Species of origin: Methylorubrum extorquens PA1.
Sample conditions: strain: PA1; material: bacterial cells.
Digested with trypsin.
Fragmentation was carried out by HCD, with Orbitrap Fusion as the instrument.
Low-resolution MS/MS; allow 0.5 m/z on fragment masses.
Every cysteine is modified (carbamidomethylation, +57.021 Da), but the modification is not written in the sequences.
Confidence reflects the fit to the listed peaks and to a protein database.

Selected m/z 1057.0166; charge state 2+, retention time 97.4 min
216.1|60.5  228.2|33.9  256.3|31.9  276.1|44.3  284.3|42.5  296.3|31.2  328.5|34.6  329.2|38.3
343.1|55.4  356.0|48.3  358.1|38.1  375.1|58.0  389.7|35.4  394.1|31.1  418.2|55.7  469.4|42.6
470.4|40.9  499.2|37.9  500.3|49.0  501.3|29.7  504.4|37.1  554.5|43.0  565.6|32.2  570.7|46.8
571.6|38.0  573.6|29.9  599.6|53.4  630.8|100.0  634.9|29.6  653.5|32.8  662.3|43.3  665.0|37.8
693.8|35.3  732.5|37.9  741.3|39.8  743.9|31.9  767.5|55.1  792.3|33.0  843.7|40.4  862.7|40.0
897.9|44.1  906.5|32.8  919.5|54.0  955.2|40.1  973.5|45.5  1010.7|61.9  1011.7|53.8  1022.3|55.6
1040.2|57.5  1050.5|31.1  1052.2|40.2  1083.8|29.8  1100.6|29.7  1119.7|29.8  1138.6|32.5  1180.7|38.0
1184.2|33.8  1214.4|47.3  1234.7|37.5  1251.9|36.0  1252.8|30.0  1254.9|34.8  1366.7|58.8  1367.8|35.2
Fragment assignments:
1010.7: y9
1366.7: y12
375.1: y3
500.3: b5-NH3
276.1: y2
662.3: y6
499.2: b5-H2O
504.4: y4
1367.8: y12 isotope
906.5: y16^2
Match: STINTMVDQLNSFASEVTR
Conf.: 90%
Modified residues: none; Calculated mass: 2112.0157 Da; Cleavages seen: 7 of 18; Observed mass: 2112.019 Da